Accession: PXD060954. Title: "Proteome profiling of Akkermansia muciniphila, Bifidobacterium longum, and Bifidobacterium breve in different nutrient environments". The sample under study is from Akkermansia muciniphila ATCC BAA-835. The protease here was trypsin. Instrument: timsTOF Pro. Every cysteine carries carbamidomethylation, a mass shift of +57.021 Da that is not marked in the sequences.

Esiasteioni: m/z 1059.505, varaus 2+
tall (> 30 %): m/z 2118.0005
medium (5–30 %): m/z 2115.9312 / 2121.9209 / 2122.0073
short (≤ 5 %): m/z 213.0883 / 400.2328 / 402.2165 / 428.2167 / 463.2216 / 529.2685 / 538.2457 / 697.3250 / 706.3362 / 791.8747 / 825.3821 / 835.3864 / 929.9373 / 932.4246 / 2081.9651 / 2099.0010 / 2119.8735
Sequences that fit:
  MHSVIEQFSPSGAFAEPAGR	60%
Observed mass: 2116.995 Da
Matched peaks: y4 (400.23); y5 (529.27); b6 (697.33); b7 (825.38); parent (2118.00)